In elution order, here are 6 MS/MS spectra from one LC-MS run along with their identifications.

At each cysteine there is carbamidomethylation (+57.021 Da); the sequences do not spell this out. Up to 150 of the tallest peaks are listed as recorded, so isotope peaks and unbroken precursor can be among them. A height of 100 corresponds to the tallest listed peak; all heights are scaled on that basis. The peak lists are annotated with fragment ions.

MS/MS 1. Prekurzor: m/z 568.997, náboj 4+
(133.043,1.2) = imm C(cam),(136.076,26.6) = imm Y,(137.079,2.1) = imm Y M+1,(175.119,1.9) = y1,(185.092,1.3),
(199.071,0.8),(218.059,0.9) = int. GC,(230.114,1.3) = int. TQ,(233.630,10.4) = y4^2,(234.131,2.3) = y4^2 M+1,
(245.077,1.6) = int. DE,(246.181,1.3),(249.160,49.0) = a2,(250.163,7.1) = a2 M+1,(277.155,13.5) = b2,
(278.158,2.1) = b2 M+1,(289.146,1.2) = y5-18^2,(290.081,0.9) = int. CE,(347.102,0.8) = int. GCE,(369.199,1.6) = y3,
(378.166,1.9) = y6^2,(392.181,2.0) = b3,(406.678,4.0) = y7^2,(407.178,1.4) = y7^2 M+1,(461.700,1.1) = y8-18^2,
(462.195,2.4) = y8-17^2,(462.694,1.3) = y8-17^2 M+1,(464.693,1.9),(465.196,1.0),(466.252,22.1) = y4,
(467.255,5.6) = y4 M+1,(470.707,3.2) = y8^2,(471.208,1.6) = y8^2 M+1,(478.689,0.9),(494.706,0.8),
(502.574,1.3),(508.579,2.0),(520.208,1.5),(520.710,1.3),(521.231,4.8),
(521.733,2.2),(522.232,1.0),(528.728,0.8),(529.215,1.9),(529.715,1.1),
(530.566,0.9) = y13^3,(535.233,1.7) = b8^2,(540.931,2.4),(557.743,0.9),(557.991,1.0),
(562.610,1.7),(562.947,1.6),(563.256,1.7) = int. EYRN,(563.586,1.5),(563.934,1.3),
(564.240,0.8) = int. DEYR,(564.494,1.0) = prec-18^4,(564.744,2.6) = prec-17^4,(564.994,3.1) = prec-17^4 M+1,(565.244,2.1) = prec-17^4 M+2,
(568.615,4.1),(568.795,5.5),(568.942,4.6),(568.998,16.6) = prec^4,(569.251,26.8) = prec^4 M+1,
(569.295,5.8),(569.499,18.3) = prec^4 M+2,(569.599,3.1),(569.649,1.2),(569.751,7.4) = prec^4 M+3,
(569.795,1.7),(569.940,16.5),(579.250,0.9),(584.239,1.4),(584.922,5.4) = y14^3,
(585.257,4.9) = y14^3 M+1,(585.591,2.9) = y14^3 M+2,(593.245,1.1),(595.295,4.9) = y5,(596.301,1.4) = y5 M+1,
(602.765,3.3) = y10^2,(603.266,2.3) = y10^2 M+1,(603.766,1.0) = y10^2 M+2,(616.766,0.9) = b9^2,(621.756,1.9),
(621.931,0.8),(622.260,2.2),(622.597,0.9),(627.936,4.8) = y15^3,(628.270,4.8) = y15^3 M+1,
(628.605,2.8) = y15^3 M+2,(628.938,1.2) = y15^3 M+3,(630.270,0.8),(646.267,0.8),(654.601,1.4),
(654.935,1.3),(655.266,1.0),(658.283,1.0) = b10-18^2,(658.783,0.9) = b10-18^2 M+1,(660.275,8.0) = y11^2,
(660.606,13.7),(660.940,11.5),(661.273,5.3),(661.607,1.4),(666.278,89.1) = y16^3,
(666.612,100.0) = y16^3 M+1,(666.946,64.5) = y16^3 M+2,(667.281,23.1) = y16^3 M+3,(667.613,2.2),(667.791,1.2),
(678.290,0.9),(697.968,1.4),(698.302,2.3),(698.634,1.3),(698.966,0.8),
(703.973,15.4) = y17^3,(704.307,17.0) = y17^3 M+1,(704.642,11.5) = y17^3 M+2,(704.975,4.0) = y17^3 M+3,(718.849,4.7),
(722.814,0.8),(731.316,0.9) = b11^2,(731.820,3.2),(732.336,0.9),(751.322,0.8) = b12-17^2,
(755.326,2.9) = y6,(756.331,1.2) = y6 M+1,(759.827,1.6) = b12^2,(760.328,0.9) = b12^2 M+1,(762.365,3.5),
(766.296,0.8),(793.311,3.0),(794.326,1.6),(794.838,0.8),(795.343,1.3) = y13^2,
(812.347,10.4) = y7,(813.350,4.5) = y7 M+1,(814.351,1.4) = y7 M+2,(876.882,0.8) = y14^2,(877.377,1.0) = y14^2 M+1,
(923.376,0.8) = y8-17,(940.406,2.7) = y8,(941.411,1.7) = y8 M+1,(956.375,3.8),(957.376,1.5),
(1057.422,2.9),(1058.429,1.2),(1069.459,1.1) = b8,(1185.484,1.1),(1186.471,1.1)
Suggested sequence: YIDEYRNDYTQGCEPGHR
How sure: confident, 99%

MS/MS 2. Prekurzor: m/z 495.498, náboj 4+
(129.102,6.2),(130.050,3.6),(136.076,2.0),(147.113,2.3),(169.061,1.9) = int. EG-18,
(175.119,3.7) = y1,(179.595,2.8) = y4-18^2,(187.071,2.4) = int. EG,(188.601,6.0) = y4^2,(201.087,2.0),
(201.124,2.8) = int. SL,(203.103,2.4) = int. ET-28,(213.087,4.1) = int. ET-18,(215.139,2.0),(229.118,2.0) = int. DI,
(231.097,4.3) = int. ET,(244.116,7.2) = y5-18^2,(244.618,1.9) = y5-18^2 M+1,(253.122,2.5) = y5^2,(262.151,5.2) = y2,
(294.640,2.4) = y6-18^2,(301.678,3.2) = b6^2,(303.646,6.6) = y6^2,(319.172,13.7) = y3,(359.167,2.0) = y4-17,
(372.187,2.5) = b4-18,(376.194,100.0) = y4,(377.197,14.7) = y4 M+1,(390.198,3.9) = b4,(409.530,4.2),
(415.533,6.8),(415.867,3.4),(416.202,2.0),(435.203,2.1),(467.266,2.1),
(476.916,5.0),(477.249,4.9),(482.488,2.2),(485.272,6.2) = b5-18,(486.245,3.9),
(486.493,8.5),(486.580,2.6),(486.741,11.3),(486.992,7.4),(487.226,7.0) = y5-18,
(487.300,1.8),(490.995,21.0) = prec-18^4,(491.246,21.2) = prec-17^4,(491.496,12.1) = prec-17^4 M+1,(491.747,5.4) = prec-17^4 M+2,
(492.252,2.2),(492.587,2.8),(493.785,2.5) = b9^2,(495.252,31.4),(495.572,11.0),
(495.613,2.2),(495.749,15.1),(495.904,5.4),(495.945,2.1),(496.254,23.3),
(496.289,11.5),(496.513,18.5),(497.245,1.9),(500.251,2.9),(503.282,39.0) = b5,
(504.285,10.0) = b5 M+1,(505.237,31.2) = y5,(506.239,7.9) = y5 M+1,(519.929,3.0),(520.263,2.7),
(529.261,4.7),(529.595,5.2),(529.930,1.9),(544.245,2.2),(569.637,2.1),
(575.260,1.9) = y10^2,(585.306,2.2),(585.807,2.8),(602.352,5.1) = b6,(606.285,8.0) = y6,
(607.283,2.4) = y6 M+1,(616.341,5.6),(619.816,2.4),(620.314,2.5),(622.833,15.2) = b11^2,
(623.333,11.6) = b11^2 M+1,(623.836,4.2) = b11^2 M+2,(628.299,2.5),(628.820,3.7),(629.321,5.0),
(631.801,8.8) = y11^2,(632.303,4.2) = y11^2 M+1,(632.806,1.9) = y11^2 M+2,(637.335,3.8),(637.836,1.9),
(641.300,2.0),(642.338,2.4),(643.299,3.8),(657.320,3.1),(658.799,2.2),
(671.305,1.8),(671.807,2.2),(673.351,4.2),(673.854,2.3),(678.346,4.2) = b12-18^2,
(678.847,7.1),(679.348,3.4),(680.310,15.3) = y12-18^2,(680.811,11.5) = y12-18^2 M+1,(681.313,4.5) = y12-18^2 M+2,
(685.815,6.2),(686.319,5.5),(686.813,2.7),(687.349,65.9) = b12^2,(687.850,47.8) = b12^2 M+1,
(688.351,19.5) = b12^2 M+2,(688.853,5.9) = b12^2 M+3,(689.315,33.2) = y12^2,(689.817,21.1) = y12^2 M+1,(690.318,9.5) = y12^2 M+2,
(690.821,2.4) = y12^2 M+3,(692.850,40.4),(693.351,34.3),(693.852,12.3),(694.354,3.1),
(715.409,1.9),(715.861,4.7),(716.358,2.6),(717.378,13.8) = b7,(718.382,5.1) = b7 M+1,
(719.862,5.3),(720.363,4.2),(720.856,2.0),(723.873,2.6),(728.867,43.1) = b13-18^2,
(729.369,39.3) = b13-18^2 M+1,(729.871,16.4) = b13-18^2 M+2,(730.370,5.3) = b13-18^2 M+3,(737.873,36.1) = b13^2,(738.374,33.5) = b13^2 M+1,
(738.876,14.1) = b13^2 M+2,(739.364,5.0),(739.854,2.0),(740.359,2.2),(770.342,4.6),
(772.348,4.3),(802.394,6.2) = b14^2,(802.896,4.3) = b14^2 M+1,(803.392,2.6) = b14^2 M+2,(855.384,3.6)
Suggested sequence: KSSSLVDIREEETEGGSR
How sure: confident, 99%

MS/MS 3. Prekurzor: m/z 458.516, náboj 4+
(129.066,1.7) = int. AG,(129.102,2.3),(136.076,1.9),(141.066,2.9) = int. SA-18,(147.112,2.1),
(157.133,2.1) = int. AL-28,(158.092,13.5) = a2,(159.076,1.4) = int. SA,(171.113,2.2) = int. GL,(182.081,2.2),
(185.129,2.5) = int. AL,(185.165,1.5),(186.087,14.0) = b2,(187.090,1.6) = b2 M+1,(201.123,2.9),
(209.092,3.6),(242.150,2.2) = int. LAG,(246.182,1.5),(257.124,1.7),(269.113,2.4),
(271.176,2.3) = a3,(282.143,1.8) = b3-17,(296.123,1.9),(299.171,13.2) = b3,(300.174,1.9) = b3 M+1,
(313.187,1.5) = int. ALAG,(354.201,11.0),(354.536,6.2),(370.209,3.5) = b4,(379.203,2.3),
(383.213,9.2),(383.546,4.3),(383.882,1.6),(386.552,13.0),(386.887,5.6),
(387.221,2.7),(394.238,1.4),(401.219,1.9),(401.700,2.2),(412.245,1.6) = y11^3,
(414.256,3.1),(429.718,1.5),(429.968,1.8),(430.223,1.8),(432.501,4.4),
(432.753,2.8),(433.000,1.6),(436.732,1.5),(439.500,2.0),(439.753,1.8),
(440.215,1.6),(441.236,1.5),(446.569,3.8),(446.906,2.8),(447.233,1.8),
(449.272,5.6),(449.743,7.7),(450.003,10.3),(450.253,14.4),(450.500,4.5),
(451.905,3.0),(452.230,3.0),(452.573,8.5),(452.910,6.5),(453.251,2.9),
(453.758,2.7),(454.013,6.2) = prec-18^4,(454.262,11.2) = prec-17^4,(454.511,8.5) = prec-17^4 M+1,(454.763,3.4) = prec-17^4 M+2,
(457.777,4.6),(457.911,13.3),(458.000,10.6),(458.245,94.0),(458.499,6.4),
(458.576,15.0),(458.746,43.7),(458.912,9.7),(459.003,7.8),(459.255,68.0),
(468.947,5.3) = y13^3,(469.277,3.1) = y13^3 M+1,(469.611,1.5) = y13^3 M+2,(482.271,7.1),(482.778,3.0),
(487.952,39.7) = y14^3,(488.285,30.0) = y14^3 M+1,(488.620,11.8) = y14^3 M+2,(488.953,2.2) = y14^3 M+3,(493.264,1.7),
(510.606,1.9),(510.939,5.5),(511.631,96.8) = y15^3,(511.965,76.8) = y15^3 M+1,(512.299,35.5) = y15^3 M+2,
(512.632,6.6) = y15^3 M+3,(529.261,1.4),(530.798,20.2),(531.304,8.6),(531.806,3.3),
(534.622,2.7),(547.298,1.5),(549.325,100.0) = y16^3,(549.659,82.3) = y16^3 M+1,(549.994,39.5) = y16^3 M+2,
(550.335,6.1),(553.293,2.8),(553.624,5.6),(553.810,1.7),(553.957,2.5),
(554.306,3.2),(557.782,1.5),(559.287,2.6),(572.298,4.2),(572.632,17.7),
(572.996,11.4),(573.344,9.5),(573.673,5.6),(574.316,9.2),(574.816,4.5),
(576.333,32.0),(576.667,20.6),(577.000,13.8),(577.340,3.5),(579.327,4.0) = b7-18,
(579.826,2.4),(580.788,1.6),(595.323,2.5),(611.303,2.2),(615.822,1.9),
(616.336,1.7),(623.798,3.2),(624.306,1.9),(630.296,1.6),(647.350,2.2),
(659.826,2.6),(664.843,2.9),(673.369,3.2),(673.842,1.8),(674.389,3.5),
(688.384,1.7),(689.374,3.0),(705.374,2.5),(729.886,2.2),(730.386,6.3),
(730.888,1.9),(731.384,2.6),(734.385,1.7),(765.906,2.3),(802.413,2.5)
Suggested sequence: NALAGGLRPQAVRPSAPR
How sure: fairly confident, 85%
Alternative assignments: other (doubtful, 15%)

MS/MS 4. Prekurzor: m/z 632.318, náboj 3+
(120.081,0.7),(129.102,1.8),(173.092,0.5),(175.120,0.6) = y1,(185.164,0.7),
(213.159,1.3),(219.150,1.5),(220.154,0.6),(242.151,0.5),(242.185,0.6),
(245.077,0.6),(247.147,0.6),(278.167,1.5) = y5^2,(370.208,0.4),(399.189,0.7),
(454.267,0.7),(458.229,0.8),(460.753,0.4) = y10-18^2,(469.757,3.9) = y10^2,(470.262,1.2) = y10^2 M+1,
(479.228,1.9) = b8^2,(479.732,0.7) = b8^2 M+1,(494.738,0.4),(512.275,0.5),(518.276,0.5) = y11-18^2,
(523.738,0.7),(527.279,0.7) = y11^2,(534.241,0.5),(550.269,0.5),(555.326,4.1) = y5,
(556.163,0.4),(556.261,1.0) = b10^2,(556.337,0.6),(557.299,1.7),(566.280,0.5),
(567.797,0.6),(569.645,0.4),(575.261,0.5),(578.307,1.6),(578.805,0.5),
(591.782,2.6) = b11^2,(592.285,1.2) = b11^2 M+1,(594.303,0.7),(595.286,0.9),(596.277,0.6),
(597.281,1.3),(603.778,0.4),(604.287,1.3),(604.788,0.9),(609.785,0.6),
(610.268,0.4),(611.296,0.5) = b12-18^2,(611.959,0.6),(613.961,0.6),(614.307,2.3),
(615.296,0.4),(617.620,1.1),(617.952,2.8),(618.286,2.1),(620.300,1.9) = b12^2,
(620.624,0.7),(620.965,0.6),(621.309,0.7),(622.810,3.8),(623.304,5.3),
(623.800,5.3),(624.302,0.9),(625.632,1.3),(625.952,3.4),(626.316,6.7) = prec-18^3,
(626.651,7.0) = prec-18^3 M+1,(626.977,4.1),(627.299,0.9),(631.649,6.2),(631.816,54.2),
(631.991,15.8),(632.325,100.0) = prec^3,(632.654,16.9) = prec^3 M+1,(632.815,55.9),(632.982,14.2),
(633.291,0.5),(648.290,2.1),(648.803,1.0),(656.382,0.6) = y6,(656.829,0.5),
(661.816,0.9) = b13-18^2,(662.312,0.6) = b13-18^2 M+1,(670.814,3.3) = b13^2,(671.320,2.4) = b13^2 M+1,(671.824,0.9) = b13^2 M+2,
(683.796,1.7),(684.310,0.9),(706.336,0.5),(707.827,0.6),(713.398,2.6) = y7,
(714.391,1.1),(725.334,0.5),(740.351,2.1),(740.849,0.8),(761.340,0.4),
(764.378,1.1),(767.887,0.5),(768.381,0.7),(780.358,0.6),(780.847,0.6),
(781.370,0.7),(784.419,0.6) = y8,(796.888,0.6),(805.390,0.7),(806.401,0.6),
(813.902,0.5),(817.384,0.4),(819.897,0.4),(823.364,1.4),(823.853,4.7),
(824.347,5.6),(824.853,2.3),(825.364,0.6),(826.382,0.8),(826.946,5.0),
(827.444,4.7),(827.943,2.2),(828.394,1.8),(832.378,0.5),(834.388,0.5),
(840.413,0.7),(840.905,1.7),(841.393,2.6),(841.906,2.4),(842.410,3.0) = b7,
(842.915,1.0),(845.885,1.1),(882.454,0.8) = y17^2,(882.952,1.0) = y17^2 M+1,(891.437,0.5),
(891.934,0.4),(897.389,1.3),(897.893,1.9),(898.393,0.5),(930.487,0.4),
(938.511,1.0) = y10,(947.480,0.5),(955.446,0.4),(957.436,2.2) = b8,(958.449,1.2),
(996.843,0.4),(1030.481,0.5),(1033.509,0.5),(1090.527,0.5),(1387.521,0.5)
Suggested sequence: MPSRQLEDPGAGTPSPVR
How sure: fairly confident, 90%

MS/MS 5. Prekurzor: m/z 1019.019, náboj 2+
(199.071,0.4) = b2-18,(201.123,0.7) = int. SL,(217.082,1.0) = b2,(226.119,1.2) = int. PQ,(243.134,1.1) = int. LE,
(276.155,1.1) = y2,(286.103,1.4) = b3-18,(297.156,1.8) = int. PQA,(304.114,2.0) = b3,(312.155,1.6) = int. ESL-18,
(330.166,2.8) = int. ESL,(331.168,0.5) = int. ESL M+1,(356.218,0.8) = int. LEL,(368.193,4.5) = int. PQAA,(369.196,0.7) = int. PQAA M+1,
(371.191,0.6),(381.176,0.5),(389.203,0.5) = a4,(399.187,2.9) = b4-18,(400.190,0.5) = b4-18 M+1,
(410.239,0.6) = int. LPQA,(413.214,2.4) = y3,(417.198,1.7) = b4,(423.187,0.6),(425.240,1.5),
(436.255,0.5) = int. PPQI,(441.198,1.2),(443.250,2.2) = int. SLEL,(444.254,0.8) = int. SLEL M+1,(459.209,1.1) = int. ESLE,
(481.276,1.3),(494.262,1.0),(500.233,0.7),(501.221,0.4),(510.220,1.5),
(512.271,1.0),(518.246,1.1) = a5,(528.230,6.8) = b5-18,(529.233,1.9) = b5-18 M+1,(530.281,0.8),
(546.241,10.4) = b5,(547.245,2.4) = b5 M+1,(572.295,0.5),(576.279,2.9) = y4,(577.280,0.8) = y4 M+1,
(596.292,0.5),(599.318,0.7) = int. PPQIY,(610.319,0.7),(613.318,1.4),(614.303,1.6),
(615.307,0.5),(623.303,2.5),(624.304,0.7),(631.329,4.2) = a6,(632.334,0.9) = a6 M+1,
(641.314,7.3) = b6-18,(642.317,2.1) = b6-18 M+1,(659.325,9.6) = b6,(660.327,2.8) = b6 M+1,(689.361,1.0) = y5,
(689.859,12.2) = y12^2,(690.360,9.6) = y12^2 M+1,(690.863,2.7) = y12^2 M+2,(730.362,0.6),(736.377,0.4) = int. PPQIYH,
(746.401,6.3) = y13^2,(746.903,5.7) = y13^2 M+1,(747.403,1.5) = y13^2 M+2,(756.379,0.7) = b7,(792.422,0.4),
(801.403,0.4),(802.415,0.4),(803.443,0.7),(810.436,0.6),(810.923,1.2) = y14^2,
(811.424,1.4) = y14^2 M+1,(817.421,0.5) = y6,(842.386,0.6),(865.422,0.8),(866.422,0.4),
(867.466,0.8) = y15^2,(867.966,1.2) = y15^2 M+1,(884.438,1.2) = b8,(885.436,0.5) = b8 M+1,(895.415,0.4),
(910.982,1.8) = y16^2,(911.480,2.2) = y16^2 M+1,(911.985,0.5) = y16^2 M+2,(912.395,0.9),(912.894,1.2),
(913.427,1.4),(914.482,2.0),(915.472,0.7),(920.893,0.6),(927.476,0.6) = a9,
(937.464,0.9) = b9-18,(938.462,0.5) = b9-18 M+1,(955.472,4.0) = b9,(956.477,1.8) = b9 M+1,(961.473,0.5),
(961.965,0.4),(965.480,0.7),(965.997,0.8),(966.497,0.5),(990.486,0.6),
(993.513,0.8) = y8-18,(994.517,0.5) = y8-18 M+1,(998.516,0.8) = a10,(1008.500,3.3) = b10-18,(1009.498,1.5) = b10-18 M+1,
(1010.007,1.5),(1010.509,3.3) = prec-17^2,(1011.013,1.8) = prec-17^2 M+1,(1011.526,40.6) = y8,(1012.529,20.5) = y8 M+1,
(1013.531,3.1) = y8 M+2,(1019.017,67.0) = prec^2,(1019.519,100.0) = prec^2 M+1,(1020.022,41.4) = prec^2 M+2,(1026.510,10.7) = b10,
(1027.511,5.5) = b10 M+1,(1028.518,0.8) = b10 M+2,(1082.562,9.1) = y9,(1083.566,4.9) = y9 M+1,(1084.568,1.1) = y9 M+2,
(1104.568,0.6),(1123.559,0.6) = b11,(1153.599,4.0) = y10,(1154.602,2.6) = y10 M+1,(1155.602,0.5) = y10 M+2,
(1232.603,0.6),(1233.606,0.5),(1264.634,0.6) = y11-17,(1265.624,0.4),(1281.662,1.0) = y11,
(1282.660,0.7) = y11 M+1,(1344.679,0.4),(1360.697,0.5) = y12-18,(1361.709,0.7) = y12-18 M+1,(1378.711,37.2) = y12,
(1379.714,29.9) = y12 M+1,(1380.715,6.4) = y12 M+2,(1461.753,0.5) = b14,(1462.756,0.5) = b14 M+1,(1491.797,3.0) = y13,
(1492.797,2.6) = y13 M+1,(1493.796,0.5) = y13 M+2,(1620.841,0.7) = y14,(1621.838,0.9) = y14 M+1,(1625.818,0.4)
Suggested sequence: SESLELPQAAPPQIYHEK
How sure: confident, 99%

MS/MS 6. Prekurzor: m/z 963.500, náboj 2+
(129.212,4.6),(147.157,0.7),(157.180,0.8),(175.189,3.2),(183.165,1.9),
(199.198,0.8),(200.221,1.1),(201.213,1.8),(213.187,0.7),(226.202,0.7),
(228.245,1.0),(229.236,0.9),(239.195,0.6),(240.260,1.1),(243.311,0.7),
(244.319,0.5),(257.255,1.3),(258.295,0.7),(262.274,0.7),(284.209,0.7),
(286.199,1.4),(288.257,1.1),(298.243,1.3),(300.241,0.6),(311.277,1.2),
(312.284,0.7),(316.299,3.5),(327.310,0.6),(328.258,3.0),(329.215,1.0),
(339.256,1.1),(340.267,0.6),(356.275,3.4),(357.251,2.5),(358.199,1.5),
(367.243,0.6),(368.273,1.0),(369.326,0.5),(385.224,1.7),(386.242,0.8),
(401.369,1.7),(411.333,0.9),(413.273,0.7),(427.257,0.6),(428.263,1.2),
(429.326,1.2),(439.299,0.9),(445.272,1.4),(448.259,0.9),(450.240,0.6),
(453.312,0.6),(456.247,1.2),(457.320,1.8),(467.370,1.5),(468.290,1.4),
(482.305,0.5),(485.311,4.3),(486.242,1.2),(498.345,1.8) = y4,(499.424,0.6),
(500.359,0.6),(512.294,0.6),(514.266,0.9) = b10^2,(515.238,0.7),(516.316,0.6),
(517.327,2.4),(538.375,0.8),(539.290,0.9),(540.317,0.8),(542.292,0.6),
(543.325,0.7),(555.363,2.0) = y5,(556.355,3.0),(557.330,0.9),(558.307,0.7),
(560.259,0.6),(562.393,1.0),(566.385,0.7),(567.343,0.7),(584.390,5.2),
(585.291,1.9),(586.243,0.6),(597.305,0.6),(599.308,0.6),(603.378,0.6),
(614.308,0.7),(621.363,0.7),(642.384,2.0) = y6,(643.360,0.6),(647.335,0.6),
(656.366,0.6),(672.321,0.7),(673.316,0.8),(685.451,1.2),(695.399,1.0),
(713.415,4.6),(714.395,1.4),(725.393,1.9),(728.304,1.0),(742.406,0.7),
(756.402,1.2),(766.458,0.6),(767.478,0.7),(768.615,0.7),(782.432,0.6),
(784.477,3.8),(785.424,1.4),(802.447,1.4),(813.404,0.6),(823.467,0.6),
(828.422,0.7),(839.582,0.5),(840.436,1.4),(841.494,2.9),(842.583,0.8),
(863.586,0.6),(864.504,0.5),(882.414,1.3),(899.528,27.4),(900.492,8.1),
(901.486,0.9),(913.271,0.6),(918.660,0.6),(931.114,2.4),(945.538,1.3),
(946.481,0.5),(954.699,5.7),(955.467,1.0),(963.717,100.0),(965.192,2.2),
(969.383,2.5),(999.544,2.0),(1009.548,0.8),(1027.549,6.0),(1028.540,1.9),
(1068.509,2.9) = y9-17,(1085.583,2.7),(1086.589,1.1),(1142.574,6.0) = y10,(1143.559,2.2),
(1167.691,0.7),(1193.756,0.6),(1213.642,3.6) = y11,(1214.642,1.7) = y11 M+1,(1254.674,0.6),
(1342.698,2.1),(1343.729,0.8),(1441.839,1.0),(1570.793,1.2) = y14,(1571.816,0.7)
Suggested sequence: KAGVEVEAGWPCSGPLLR
How sure: fairly confident, 90%

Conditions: The sample: run type: standard. The spectra were recorded with HCD fragmentation. No biological sample was used; the peptides were synthesised.